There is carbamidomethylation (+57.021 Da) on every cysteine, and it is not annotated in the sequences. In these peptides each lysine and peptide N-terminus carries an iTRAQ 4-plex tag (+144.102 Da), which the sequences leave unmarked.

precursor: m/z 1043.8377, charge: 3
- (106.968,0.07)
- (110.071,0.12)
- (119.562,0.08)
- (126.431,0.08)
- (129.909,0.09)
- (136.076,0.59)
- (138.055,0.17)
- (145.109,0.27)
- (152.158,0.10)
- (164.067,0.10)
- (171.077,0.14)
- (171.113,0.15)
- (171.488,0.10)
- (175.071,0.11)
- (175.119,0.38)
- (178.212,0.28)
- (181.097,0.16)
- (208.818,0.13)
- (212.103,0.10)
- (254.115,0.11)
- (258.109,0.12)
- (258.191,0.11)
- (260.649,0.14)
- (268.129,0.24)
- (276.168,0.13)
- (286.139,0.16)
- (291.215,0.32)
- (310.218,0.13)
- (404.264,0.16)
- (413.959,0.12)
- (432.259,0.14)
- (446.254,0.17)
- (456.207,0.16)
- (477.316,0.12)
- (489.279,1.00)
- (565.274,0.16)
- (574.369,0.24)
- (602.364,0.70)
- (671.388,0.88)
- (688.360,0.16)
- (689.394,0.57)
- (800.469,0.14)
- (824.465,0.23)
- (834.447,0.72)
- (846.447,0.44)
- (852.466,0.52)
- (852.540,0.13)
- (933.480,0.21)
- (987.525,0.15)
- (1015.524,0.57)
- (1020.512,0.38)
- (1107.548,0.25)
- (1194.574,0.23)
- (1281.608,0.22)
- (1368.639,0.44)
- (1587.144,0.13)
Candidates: {"SSLGLSYYPTSSTSSVSSSSSSPSSWLTR": "confident"}
PTMs: only the fixed ones | Formula: C131[13C]3H209N34[15N]O51 | Monoisotopic mass: 3128.4908 Da | Error: +0.2 ppm | Backbone bonds with an ion: 15 of 28 | Protein: Emerin (Emd, O08579) | Organism: Mus musculus | Precursor neutral mass: 3128.491 Da | Residues whose order the peaks leave open: S1-L3, P9-V16, P23-L27
Ions assigned:
- 136.08: Imm-Y
- 145.11: tag ion
- 171.11: internal LG
- 175.07: internal SS
- 175.12: y1
- 268.13: internal PTS-H2O
- 276.17: y2
- 286.14: internal PTS
- 404.26: a3
- 432.26: b3
- 489.28: b4
- 574.37: a5
- 602.36: b5
- 671.39: b6-H2O
- 689.39: b6
- 824.47: a7
- 834.45: b7-H2O
- 846.45: y7
- 852.47: b7
- 933.48: y8
- 987.53: a8
- 1015.52: b8
- 1020.51: y9
- 1107.55: y10
- 1194.57: y11
- 1281.61: y12
- 1368.64: y13

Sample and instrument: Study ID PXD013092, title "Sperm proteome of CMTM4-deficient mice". The sample comes from Mus musculus. Recorded for this sample: material: sperm; itraq mix: Cmtm4 knockout and wild type. Proteolysis was carried out with trypsin. The experiment used Q Exactive as its mass spectrometer.